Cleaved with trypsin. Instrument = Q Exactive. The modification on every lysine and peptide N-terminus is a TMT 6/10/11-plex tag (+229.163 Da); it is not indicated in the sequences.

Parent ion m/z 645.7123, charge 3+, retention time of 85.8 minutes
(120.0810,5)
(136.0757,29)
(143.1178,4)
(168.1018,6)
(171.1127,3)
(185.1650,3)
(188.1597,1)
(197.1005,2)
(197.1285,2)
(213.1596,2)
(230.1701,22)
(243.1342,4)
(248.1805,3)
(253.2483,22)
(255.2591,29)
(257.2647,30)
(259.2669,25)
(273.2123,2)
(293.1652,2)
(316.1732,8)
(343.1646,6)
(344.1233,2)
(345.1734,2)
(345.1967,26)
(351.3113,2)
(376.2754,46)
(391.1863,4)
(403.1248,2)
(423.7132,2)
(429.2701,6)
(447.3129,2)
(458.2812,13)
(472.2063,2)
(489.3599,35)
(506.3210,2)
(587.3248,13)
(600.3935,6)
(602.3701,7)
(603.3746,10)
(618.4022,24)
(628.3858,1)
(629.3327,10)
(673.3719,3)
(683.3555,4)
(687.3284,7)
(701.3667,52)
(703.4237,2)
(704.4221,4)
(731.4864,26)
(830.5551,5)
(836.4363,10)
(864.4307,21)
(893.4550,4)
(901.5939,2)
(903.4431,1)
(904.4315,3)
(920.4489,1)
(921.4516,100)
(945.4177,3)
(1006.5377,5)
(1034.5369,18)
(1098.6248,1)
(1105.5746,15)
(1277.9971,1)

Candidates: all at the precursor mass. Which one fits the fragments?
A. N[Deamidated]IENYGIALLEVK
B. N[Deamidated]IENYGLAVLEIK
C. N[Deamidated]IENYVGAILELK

B fits best. The counts of b and y ions that match are 11 for A, 14 for B and 9 for C.

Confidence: 0.99
Annotated peaks: 136.0757 is imm(Y) | 143.1178 is int(GL-CO) | 171.1127 is int(GL) | 185.1650 is int(VL-CO) | 213.1596 is int(VL) | 230.1701 is whole tag | 243.1342 is int(IE) | 345.1967 is b1 | 376.2754 is y1 | 458.2812 is b2 | 489.3599 is y2 | 587.3248 is b3 | 600.3935 is y3-H2O | 618.4022 is y3 | 673.3719 is a4 | 683.3555 is b4-H2O | 701.3667 is b4 | 731.4864 is y4 | 830.5551 is y5 | 836.4363 is a5 | 864.4307 is b5 | 893.4550 is a6 | 901.5939 is y6 | 903.4431 is b6-H2O | 904.4315 is b6-NH3 | 921.4516 is b6 | 1006.5377 is a7 | 1034.5369 is b7 | 1105.5746 is b8